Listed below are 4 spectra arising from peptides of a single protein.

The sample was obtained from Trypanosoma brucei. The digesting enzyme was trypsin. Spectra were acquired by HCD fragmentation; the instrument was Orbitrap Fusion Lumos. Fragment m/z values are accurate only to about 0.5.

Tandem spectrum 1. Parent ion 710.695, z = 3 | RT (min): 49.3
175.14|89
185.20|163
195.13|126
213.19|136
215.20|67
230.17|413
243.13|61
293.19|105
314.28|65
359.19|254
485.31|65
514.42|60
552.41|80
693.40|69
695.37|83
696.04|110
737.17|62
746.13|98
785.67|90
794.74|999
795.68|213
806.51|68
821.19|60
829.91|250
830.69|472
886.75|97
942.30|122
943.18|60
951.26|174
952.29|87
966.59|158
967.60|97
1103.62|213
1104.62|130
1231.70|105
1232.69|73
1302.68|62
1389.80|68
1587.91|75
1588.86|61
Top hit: TQEIAPTSAQHC[Carbamidomethyl]YELLLR 0.99
Peak assignments:
y_1 175.14
b_2-NH3 213.19
b_2 230.17
b_3 359.19
y_4 514.42
y_8 2+ 552.41
y_11 2+ 695.37
y_12 2+ 746.13
y_13-H2O 2+ 785.67
y_13 2+ 794.74
y_6 806.51
y_14-H2O 2+ 821.19
y_14 2+ 829.91
y_15 2+ 886.75
y_16-H2O 2+ 942.30
y_16 2+ 951.26
y_7 966.59
y_7 M+1 967.60
y_8 1103.62
y_8 M+1 1104.62
y_9 1231.70
y_9 M+1 1232.69
y_10 1302.68
y_11 1389.80
y_13 1587.91
y_13 M+1 1588.86

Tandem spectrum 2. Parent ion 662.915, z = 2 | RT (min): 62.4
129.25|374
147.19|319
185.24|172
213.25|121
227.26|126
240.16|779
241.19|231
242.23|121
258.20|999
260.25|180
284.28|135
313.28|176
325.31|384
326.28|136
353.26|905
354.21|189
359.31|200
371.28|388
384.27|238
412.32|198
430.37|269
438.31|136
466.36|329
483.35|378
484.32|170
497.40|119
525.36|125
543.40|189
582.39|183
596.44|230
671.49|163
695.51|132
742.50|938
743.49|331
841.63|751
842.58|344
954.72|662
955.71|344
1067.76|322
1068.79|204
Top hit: EQILVAQLAVLK 0.99
Peak assignments:
y_1-H2O 129.25
y_1 147.19
b_2-H2O 240.16
b_2 258.20
y_2 260.25
b_3-H2O 353.26
y_3 359.31
b_3 371.28
y_4-H2O 412.32
y_4 430.37
b_4-H2O 466.36
b_4 484.32
y_5-H2O 525.36
y_5 543.40
y_6 671.49
y_7 742.50
y_7 M+1 743.49
y_8 841.63
y_8 M+1 842.58
y_9 954.72
y_9 M+1 955.71
y_10 1067.76
y_10 M+1 1068.79

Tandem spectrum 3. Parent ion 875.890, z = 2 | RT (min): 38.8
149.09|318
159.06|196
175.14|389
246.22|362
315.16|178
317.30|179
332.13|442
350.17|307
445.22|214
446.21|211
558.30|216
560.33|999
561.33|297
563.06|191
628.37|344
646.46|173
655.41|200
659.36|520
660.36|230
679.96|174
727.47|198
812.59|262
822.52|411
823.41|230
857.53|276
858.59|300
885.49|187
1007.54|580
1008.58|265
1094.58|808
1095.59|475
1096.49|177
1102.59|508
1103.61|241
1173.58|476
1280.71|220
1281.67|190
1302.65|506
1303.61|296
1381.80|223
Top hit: DSFVEAGC[Carbamidomethyl]SAVGMQHR 0.99
Peak assignments:
y_1 or a_2 175.14
b_3-H2O 332.13
b_3 350.17
b_5-H2O 560.33
b_5-H2O M+1 561.33
y_5 628.37
y_6 727.47
y_8 885.49
y_10 1102.59
y_10 M+1 1103.61
y_11 1173.58
y_12 1302.65
y_12 M+1 1303.61

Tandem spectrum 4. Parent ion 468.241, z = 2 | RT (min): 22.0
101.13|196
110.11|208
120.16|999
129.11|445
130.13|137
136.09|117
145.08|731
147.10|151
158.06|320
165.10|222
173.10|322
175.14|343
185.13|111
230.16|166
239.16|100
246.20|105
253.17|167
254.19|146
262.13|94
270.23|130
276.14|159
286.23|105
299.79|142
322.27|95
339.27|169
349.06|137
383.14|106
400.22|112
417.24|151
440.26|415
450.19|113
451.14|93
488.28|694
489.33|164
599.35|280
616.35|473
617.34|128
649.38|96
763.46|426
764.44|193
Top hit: TAFQANQR 0.99
Peak assignments:
imm(F) 120.16
a_2 145.08
b_2 173.10
y_1 175.14
y_3-NH3 400.22
y_3 417.24
y_4 488.28
y_4 M+1 489.33
y_5-NH3 599.35
y_5 616.35
y_5 M+1 617.34
y_6 763.46
y_6 M+1 764.44

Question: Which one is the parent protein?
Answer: Uncharacterized protein (Tb10.6k15.1120, Q38A46).

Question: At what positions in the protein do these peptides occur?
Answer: DSFVEAGCSAVGMQHR (206-221), EQILVAQLAVLK (362-373), TQEIAPTSAQHCYELLLR (560-577), TAFQANQR (787-794).

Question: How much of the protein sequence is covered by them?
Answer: covered=54; length=957 residues; coverage=6%